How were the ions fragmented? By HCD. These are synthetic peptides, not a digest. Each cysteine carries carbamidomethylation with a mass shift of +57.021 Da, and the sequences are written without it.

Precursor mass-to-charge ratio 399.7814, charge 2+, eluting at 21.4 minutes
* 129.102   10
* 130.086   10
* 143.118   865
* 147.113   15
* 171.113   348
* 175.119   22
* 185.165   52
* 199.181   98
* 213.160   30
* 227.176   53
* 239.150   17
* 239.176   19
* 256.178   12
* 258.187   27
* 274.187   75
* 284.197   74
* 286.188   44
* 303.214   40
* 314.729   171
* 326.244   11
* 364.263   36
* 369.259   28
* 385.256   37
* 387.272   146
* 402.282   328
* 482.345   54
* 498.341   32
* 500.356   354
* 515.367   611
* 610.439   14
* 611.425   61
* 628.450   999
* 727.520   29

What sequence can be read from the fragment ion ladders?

Charge 2+ and m/z 399.7814 put the neutral mass of the precursor at 797.548 Da.

y ladder, starting at 19.018 for water plus a proton, read from the C-terminus:
y1 147.113: +128.095 = K
y2 303.214: +156.101 = R
y3 402.282: +99.068 = V
y4 515.367: +113.085 = L/I
y5 628.450: +113.083 = L/I
y6 727.520: +99.070 = V
Between the last y ion and the whole peptide (MH+): 71.04 = A

Here is the b series, read from the N-terminus and starting from a proton (1.007):
b2 171.113: +170.106 = a gap that may be A + V, or G + L/I (this step gives no order)
b3 284.197: +113.084 = L/I

Match: AVLLVRK, calculated mass 797.549 Da. The mass differences alone cannot distinguish L from I.

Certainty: 0.99
Ions assigned: 129.10 = y(1)-H2O, 130.09 = y(1)-NH3, 143.12 = a(2), 147.11 = y(1), 171.11 = b(2), 185.17 = VL-CO internal, 199.18 = LL-CO internal, 213.16 = VL internal, 227.18 = LL internal, 256.18 = VR internal, 258.19 = y(4)++, 284.20 = b(3), 286.19 = y(2)-NH3, 303.21 = y(2), 314.73 = y(5)++, 326.24 = VLL internal, 364.26 = y(6)++, 369.26 = LVR internal, 385.26 = y(3)-NH3, 402.28 = y(3), 482.35 = LLVR internal, 498.34 = y(4)-NH3, 515.37 = y(4), 611.43 = y(5)-NH3, 628.45 = y(5), 727.52 = y(6)